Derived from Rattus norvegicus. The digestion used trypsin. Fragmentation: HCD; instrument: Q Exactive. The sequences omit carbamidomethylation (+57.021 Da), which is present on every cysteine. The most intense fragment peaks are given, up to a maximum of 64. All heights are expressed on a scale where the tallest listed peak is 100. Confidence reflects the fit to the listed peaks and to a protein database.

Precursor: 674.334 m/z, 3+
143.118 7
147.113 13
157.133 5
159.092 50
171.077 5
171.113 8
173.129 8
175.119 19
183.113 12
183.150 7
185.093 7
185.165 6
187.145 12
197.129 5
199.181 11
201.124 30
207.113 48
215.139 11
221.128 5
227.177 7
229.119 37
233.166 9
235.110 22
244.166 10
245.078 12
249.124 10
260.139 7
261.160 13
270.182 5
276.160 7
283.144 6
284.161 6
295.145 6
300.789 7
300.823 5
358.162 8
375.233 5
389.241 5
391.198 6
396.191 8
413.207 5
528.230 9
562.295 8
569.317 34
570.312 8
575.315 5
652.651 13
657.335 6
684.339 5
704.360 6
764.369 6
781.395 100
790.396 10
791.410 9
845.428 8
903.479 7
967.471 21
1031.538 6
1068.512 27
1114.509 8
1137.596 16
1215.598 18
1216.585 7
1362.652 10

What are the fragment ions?
159.092 imm W, 175.119 y1, 187.145 internal-TL-CO, 197.129 internal-TL-H2O, 201.124 a2, 215.139 internal-TL, 221.128 internal-FT-CO, 229.119 b2, 233.166 internal-LF-CO, 245.078 internal-DE, 249.124 internal-FT, 261.160 internal-LF, 276.160 y5-H2O++, 295.145 internal-FF, 358.162 b3, 375.233 y3, 391.198 y7++, 396.191 internal-FFT, 528.230 b5-H2O, 569.317 y5, 684.339 y6, 764.369 y7-NH3, 781.395 y7, 967.471 y8, 1068.512 y9, 1215.598 y10, 1362.652 y11

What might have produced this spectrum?
LDESTLFFTWPDGHVTR
Probability correct: 0.99
Competing matches: -

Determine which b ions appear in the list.
b2 and b3.